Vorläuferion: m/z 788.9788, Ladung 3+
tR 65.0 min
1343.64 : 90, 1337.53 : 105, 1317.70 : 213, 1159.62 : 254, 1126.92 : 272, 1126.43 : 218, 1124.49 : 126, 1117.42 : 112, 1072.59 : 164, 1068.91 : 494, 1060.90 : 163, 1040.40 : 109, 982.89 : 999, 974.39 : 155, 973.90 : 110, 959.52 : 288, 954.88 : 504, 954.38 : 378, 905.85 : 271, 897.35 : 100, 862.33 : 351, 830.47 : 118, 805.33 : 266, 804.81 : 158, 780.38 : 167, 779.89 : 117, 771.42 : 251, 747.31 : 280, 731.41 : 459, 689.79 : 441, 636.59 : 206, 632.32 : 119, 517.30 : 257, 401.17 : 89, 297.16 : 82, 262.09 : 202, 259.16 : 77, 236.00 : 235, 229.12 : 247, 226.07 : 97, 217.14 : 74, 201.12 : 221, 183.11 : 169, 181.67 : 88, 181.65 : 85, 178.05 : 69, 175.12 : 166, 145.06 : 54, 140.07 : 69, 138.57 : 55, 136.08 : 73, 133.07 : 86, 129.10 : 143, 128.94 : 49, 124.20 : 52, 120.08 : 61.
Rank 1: LDGDGPSDDDSWNDEDDWRR, probability 0.99
Mods: none
Chemical formula: C96H133N29O42
Calculated monoisotopic mass: 2363.9163 Da
Explained intensity: 48%
Bond coverage: 11 of 19
Protein: DUF3073 domain-containing protein (Rv0810c, I6XWB9)
Protein positions: 41-60
Neutral mass: 2363.915 Da
Order not shown by the fragments: S11-D17, W18-R19
Annotation:
* 175.12 = y1
* 517.30 = y3
* 259.16 = y3(2+)
* 689.79 = y10(2+)
* 747.31 = y11(2+)
* 862.33 = y13(2+)
* 905.85 = y14(2+)
* 954.38 = y15(2+)
* 982.89 = y16(2+)
* 1040.40 = y17(2+)
* 1068.91 = y18(2+)
* 1126.43 = y19(2+)
* 229.12 = b2
* 401.17 = b4
* 1117.42 = y19-18(2+)
* 201.12 = a2
* 954.88 = y15(2+) M+1

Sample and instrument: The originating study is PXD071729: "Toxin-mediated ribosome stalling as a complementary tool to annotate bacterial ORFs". The sample under study is from Mycobacterium tuberculosis H37Rv. Proteolytic enzyme: trypsin. The mass spectrometer was Orbitrap Eclipse.